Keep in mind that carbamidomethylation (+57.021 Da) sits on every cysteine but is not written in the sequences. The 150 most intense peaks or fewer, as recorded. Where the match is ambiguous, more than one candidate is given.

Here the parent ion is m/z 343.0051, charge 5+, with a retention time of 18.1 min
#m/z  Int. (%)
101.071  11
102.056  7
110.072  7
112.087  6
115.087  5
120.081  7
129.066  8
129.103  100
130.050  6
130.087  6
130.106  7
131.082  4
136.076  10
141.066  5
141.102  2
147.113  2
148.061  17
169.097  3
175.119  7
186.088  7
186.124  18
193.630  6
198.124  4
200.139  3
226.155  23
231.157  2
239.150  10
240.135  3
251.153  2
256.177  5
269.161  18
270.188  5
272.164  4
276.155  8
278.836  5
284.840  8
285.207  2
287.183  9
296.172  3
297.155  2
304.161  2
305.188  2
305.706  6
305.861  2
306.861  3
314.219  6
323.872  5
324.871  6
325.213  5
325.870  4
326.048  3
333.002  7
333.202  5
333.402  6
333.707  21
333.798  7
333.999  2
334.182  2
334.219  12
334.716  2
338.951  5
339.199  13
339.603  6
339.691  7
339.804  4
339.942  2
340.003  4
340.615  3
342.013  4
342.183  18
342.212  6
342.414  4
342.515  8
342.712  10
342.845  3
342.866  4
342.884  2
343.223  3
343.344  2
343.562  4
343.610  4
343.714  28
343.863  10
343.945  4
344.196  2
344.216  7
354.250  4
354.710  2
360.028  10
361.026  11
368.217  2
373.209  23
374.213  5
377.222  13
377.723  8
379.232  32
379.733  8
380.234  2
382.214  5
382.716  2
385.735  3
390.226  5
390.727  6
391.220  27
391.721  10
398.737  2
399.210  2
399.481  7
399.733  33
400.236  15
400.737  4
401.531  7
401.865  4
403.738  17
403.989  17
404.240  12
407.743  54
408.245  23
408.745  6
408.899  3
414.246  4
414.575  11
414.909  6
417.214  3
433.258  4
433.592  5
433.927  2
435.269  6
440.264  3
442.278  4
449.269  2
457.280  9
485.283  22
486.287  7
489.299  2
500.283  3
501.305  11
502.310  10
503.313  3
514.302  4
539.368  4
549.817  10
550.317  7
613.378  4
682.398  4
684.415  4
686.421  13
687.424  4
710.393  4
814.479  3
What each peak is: 102.056 (imm. E), 112.087 (imm. R-17), 120.081 (b2-17^2), 130.050 (y1-18), 148.061 (y1), 186.088 (internal GAG), 239.150 (b2-17), 251.153 (y4^2), 256.177 (b2), 272.164 (y8^3), 276.155 (y2), 285.207 (a3), 296.172 (b3-17), 305.188 (y9^3), 314.219 (internal GKK), 333.707 (b7-18^2), 339.603 (precursor-17^5), 339.804 (precursor-17^5 iso1), 340.003 (precursor-17^5 iso2), 354.250 (internal KKP), 373.209 (y3), 374.213 (y3 iso1), 379.232 (y7^2), 379.733 (y7^2 iso1), 380.234 (y7^2 iso2), 390.727 (b8-18^2), 391.220 (b8-17^2), 391.721 (b8-17^2 iso1), 398.737 (y8-18^2), 399.733 (b8^2), 400.236 (b8^2 iso1), 400.737 (b8^2 iso2), 407.743 (y8^2), 408.245 (y8^2 iso1), 408.745 (y8^2 iso2), 414.246 (b4), 433.258 (y13^3), 433.592 (y13^3 iso1), 433.927 (y13^3 iso2), 440.264 (b9-18^2), 449.269 (b9^2), 457.280 (y9^2), 485.283 (b5), 486.287 (b5 iso1), 501.305 (y4), 514.302 (y10^2), 549.817 (y11^2), 550.317 (y11^2 iso1), 613.378 (b6), 684.415 (b7), 686.421 (y6), 687.424 (y6 iso1), 814.479 (y8)
Sequences that fit:
* VRGTAKANVGAGKKPKE: almost certain
Modified residues: none
Molecular formula: C73H131N25O22
Mass error: -0.5 ppm
Bonds covered: 13 of 16
Protein match: Small ribosomal subunit protein eS24 (RPS24, P62847)
Position in protein: 117-133
Species: Homo sapiens
Order not fixed by the main ion series: V1-R2, G3-T4, G12-K13

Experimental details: The sample is from Homo sapiens. Sample details: strain: K562; material: cytoplasmic fraction; extract: total protein; method: nanoLC-MS/MS Q Exactive Plus, data-dependent; fraction: unfractionated. Dissociation method: HCD.